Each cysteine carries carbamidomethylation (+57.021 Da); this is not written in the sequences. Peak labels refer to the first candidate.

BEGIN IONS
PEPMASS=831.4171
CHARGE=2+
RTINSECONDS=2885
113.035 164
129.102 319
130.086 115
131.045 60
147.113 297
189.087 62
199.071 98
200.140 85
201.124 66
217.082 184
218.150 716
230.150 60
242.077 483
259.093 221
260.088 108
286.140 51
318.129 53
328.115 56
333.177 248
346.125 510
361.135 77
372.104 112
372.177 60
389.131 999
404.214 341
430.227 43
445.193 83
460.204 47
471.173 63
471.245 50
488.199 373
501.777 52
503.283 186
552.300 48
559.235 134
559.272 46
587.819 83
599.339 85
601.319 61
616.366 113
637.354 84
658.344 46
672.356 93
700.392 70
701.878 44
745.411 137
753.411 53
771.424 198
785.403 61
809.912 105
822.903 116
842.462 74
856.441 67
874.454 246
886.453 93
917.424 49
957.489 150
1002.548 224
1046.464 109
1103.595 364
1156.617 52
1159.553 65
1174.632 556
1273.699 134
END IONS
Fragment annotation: y1+ = 147.113; y2+ = 218.150; y3+ = 333.177; y4+ = 404.214; y5+ = 503.283; y6+ = 616.366; y7+ = 745.411; y8+ = 874.454; y9+ = 1002.548; y9++ = 501.777; y10+ = 1103.595; y10++ = 552.300; y11+ = 1174.632; y11++ = 587.819; y12+ = 1273.699; y12++ = 637.354; y13++ = 701.878; b1+ = 131.045; b2+ = 260.088; b3+ = 389.131; b4+ = 488.199; b5+ = 559.235; b8+ = 917.424; b9+ = 1046.464; b10+ = 1159.553; y1-H2O+ = 129.102; y1-NH3+ = 130.086; y2-H2O+ = 200.140; y2-NH3+ = 201.124; y6-NH3+ = 599.339; y8-H2O+ = 856.441; y11-H2O+ = 1156.617; b2-H2O+ = 242.077; a3+ = 361.135; a4+ = 460.204; prec-NH3++ = 822.903; internal TK = 230.150; internal EE = 259.093; internal VAD = 286.140; internal EEL = 372.177; internal ATKE = 430.227; internal EELV = 471.245
Best candidate: (+43.01)-SEEVATKEELVADAK - confident, 99%
Modified residues: carbamylation on the N-terminus; Bond coverage: 14 of 14; Protein: Neurofilament medium polypeptide (NEFM, P07197); Position in protein: 592-606; Taxon: Homo sapiens

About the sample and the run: Species: Homo sapiens. Experimental condition: clinical group: histologically normal; time: adult; material: spinal cord; extract: basic reversed-phase peptide fractionation; method: basic reversed-phase fractionation, LTQ Orbitrap Elite; fraction: 10. Digestion enzyme: trypsin. Fragmentation method: HCD.